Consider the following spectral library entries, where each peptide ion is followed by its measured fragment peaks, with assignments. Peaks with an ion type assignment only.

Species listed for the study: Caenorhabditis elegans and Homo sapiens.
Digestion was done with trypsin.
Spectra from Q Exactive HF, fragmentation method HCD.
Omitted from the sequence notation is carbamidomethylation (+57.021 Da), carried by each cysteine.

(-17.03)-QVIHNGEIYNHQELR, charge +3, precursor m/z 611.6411
136.076|9999 Imm-Y
175.119|5844 y1
183.113|2109 a2
288.203|5029 y2
301.115|1598 int. NGE
341.684|2441 y5 2+
433.258|1831 a4
461.253|2446 b4
503.913|2922 y12 3+
545.305|5058 y4
575.298|1784 b5
605.963|2016 precursor-NH3 3+
678.327|1421 y11-NH3 2+
682.366|3589 y5
686.837|1848 y11 2+
755.367|1636 y12 2+
761.360|4069 b7
796.408|3776 y6
959.471|2546 y7
Confidence: very strong

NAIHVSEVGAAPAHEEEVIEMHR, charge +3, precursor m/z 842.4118
175.119|6753 y1
186.087|7509 b2
187.107|1805 int. VS
209.140|4670 int. HV-CO
228.133|1764 int. VGA
237.134|4695 int. HV
251.149|2967 int. IH
267.108|1773 int. HE
299.171|5396 b3
408.236|2069 a4
436.230|9781 b4
443.216|3518 y3
535.298|5617 b5
572.257|2401 y4
654.807|6529 y10 2+
685.341|3103 y5
690.319|1524 y11 2+
738.848|8911 y12 2+
743.019|2701 y20 3+
751.368|4775 b7
774.362|2594 y13 2+
784.410|2914 y6
836.741|2305 precursor-NH3 3+
838.396|3524 y15 2+
850.454|1645 b8
887.928|2329 y16 2+
907.460|2082 b9
913.457|3023 y7
978.494|3495 b10
995.967|9999 y18 2+
1042.498|6139 y8
1045.495|5320 y19 2+
1049.536|2221 b11
1114.025|4155 y20 2+
1153.531|1860 y9-H2O
1171.539|7669 y9
1308.592|2282 y10
1476.696|9839 y12
1675.772|2516 y15
Confidence: very strong

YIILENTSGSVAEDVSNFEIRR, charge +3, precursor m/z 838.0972
175.119|1543 y1
199.181|1814 int. II-CO
215.139|582 int. LE-CO
216.098|410 int. NT
227.175|1391 int. II
234.124|958 int. NF-CO
243.133|662 int. LE
249.160|9999 a2
262.118|891 int. NF
277.120|594 int. FE
277.154|7753 b2
390.239|1943 b3
444.305|682 y3
510.782|1434 y8 2+
568.295|473 y9 2+
668.342|658 y11 2+
717.870|488 y12 2+
761.388|428 y13 2+
789.896|1400 y14 2+
833.415|2458 y15 2+
883.937|1814 y16 2+
904.462|543 y7-NH3
931.948|549 y17-H2O 2+
932.450|1227 y17-NH3 2+
940.961|4480 y17 2+
996.477|1661 y18-H2O 2+
1003.542|514 y8-NH3
1005.481|5507 y18 2+
1020.561|1533 y8
1053.012|620 y19-H2O 2+
1053.516|928 y19-NH3 2+
1062.023|5493 y19 2+
1109.559|471 y20-H2O 2+
1110.060|841 y20-NH3 2+
1118.569|4553 y20 2+
1318.642|622 y11-NH3
Confidence: very strong

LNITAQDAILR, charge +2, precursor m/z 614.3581
86.097|9999 Imm-L/I
87.056|954 Imm-N
88.040|1449 Imm-D
101.071|957 Imm-Q
175.119|5583 y1
200.139|2314 a2
211.108|1705 b2-NH3
228.134|8032 b2
341.218|942 b3
472.325|2166 y4
715.405|1325 y6
786.449|3168 y7
887.495|5279 y8
1000.585|1933 y9
Confidence: very strong

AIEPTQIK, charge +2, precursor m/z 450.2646
70.066|4792 Imm-P
74.061|1086 Imm-T
84.045|911 Imm-E-H2O
84.081|2261 Imm-K-NH3
86.097|9999 Imm-L/I
101.071|584 Imm-Q
102.056|1042 Imm-E
129.102|4087 y1-H2O
130.087|1792 y1-NH3
147.113|3073 y1
157.134|5790 a2
185.129|2068 b2
260.196|626 y2
309.153|716 int. PTQ-H2O
327.166|961 int. PTQ
456.211|787 int. EPTQ
586.357|1315 y5
697.384|500 y6-H2O
715.398|364 y6
Confidence: strong